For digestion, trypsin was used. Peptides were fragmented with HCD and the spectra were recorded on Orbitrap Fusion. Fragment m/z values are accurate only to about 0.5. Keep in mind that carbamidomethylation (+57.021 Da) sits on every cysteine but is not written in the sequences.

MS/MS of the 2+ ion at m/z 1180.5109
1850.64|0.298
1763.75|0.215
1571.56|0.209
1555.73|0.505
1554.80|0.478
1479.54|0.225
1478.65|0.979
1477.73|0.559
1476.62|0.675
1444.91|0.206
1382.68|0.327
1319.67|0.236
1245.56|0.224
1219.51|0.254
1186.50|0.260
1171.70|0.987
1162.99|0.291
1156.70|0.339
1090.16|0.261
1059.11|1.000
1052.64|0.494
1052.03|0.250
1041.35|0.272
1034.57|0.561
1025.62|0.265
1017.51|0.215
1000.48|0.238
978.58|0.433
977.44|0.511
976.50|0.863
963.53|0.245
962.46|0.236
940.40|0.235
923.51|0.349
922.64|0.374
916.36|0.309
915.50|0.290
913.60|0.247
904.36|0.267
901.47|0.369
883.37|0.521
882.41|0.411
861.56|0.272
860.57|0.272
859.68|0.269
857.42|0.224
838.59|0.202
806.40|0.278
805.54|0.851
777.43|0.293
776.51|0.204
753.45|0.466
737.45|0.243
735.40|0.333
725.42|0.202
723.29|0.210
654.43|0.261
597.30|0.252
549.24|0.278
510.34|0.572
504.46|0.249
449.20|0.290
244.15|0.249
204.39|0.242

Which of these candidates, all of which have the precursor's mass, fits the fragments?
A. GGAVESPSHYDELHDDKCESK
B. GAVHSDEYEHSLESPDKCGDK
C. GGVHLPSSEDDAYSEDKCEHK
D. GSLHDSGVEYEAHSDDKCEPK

GSLHDSGVEYEAHSDDKCEPK (D).

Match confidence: near certain, 99%
Peaks accounted for:
b19²⁺ 1059.11
p-H2O²⁺ 1171.70
y12 1478.65
b5 510.34
b8 753.45
b9 or y15²⁺ 882.41
b8-H2O or b14²⁺ 735.40
b13 1382.68
b7 654.43
y10 1186.50
b6 597.30
y18²⁺ 1052.03
y2 244.15
y12 iso1 1479.54
b12 1245.56
a10 1017.51
y15 1763.75
y6 776.51
a8 725.42